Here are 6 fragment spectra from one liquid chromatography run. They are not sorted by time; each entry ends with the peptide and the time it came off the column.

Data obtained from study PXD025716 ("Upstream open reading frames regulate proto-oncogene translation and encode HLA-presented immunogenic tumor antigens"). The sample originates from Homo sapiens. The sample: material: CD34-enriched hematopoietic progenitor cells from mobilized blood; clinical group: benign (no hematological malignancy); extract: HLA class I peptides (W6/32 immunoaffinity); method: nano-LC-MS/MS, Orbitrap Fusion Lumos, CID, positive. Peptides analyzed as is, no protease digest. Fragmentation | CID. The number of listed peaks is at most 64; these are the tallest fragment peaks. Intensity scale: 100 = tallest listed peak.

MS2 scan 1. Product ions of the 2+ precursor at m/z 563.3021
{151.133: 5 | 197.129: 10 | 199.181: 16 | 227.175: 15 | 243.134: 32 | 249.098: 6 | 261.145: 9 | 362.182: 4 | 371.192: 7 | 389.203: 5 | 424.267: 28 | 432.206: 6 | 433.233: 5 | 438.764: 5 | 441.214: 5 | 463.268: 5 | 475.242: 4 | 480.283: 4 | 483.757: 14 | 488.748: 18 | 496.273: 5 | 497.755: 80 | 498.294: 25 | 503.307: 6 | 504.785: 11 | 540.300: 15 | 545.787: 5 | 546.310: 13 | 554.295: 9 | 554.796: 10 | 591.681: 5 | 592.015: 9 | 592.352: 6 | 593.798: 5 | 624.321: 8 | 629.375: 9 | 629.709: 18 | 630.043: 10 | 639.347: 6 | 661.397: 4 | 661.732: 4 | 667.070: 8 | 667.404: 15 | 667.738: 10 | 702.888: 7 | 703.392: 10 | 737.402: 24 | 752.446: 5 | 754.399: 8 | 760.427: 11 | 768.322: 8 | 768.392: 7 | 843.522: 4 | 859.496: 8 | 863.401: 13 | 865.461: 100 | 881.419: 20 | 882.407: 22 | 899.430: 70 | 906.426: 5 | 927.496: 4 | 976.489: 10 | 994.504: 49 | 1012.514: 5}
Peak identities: {"y2": 261.145, "y3": 389.203, "y5": 639.347, "y6": 768.392, "y7": 899.430, "y8": 1012.514, "b2": 227.175, "b5": 624.321, "b6": 737.402, "b7": 865.461, "b7^2": 433.233, "b8": 994.504, "b8^2": 497.755, "y2-H2O": 243.134, "y3-H2O": 371.192, "y7-H2O": 881.419, "y7-NH3": 882.407, "y7-H2O^2": 441.214, "b8-H2O": 976.489, "b8-H2O^2": 488.748, "a2": 199.181, "prec-H2O^2": 554.295, "prec-H2O^2 M+1": 554.796}
Candidate: LLMEHIQEI 0.99
Elution time: 57.6 minutes

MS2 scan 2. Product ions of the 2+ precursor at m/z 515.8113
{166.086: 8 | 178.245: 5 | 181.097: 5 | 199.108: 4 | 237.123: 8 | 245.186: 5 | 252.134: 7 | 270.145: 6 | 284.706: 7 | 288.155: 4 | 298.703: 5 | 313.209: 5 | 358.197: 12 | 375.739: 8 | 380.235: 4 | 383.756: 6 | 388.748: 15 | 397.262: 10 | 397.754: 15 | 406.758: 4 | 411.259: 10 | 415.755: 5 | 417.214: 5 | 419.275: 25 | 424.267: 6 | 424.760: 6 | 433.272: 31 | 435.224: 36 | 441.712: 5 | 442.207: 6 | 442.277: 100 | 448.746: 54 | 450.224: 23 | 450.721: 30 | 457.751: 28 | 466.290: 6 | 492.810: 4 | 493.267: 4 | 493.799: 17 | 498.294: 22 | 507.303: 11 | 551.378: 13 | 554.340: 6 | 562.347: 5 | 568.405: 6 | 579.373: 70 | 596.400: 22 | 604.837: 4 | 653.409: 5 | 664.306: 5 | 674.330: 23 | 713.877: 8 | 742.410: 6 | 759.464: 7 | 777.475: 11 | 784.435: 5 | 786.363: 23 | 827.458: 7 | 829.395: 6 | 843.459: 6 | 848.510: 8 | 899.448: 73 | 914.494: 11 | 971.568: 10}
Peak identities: {"y1": 166.086, "y2": 237.123, "y4": 435.224, "b2": 313.209, "b5": 596.400, "b5^2": 298.703, "b7^2": 397.754, "b8^2": 433.272, "y4-H2O": 417.214, "b4-NH3": 466.290, "b5-NH3": 579.373, "b7-NH3": 777.475, "b7-H2O^2": 388.748, "b8-NH3": 848.510, "b8-H2O^2": 424.267, "b8-NH3^2": 424.760, "a5": 568.405, "prec-NH3^2": 507.303, "int PTA-H2O": 252.134, "int PTA": 270.145}
Candidate: RRGIIPTAF 0.99
Elution time: 42.7 minutes

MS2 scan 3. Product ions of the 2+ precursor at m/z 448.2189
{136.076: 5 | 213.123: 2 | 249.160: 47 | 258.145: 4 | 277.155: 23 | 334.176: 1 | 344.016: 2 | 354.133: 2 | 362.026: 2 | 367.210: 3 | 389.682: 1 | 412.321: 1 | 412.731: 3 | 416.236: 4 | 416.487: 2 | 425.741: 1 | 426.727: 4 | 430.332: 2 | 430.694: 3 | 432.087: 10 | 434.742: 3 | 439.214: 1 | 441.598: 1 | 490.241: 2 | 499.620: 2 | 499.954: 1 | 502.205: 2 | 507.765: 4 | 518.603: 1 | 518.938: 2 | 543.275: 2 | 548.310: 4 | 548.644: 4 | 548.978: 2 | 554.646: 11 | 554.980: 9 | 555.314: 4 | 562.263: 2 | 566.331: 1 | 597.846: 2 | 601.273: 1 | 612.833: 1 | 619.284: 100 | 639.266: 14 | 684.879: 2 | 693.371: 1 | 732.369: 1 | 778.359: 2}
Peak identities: {"y5": 562.263, "y6": 619.284, "y7": 732.369, "b2": 277.155, "b3": 334.176, "b7": 778.359, "b7^2": 389.682, "y6-H2O": 601.273, "a2": 249.160, "prec-H2O^2": 439.214, "imm Y": 136.076}
Candidate: YIGGSHYV 0.98
Elution time: 29.5 minutes

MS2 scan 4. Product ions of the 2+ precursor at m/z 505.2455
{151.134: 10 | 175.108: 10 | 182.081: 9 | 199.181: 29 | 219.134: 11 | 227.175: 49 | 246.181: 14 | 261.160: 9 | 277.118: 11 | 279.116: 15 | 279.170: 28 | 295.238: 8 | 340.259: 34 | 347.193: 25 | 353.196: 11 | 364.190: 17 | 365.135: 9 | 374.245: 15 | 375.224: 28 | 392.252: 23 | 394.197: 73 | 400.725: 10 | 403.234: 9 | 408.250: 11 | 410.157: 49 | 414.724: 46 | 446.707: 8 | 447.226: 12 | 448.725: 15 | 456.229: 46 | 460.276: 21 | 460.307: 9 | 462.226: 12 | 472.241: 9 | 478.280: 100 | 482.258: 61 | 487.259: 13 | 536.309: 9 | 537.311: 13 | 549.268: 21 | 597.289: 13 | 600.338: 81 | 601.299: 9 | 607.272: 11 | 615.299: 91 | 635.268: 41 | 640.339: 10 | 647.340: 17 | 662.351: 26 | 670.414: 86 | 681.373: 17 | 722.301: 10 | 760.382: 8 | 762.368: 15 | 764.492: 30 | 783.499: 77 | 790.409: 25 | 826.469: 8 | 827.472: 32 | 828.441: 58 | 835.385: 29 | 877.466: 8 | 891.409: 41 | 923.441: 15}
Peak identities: {"y2": 175.108, "y4": 375.224, "y6": 600.338, "b2": 279.116, "b3": 410.157, "b5": 635.268, "b6": 722.301, "b7": 835.385, "a5": 607.272}
Candidate: FMMPQSLGV 0.99
Probable second peptide in the scan: SLYNALQSL/2 at m/z 504.77, with y2 219.134, y3 347.193, b3 364.190, y4 460.276, b5 549.268, b6 662.351, b7 790.409
Elution time: 76.2 minutes

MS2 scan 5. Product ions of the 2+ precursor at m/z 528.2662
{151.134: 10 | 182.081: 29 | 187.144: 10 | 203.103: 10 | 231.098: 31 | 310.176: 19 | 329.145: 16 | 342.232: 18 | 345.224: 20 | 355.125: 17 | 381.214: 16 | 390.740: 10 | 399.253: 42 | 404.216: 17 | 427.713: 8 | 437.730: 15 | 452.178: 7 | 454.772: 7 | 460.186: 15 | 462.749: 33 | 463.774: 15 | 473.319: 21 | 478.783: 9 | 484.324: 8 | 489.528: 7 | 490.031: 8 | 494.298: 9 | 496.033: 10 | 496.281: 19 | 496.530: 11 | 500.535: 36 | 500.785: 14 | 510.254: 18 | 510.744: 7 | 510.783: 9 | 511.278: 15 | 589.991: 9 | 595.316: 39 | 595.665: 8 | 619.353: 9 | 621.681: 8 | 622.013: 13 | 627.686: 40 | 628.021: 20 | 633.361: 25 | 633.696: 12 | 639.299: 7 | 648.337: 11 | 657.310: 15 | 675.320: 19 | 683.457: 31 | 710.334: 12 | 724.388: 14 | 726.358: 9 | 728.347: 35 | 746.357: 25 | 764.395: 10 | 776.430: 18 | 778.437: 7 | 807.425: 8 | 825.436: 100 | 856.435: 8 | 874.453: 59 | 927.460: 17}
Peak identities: {"y1": 182.081, "y2": 310.176, "y3": 381.214, "y4": 494.298, "y6": 724.388, "y7": 825.436, "b2": 231.098, "b6": 675.320, "b7": 746.357, "b8": 874.453, "b8^2": 437.730, "y7-H2O": 807.425, "y7-H2O^2": 404.216, "b6-H2O": 657.310, "b7-H2O": 728.347, "b8-H2O": 856.435, "a2": 203.103}
Candidate: TETETIAKY 0.99
Elution time: 28.5 minutes

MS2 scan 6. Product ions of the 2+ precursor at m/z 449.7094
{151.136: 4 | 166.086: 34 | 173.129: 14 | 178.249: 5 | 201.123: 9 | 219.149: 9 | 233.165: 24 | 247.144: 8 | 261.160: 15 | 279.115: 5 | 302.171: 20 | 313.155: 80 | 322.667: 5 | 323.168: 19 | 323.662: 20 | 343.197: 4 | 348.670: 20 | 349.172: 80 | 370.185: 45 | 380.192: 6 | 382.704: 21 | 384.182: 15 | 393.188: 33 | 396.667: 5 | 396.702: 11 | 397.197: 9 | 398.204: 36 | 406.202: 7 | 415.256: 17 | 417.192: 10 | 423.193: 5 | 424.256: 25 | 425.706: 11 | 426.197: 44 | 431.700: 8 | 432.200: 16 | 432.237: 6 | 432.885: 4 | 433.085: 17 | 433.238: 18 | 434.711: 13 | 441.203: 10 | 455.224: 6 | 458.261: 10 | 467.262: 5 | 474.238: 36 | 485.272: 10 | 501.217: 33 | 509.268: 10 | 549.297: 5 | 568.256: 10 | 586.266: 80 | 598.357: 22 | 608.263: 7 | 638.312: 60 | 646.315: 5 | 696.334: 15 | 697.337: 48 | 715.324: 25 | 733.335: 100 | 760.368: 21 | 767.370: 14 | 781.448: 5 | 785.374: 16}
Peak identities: {"y1": 166.086, "y2": 313.155, "y4": 501.217, "b5": 398.204, "b6": 455.224, "b7": 586.266, "b8": 733.335, "b5-H2O": 380.192, "b7-H2O": 568.256, "b8-H2O": 715.324}
Candidate: AAGPTGMFF 0.99
Elution time: 71.9 minutes